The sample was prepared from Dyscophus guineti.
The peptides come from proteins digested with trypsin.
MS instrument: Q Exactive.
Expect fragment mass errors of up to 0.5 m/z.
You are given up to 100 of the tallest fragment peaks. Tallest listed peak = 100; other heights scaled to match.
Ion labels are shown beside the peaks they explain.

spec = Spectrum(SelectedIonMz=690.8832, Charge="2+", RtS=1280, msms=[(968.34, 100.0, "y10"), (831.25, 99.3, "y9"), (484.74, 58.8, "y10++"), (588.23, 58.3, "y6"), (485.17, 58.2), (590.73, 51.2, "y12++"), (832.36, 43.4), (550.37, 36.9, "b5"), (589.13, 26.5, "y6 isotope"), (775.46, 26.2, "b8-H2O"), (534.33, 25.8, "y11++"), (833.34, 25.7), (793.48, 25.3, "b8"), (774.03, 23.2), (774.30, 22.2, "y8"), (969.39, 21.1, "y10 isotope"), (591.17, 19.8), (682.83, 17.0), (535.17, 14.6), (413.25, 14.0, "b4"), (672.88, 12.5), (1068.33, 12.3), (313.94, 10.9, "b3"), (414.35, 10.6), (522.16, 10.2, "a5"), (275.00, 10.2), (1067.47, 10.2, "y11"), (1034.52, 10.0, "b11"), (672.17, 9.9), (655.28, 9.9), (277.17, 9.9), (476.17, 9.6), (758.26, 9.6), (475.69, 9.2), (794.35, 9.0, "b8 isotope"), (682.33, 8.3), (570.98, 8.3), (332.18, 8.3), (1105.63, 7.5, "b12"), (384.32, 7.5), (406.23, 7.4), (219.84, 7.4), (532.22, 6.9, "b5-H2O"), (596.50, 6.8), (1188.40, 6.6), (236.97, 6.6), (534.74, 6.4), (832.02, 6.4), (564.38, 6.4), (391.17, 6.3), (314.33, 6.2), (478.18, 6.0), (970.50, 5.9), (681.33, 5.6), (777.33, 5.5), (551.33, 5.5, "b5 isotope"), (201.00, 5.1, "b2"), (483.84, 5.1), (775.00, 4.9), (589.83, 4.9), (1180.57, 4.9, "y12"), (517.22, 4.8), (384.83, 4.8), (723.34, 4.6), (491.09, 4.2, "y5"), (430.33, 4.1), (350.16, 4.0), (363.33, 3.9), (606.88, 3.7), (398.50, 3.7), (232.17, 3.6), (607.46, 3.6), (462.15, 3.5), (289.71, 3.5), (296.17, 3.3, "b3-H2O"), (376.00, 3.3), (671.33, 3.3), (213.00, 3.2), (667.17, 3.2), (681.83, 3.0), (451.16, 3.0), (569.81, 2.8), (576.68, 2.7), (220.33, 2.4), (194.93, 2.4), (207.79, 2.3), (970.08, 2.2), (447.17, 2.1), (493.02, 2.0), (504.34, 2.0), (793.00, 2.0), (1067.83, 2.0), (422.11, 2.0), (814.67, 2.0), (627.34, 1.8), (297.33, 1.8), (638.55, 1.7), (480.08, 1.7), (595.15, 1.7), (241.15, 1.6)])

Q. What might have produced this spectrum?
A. SIIVHGSVPSGATR
Certainty: 0.99

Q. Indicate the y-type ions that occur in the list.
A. y5, y6, y8, y9, y10, y11 and y12.

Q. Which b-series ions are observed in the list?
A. b2, b3, b4, b5, b8, b11 and b12.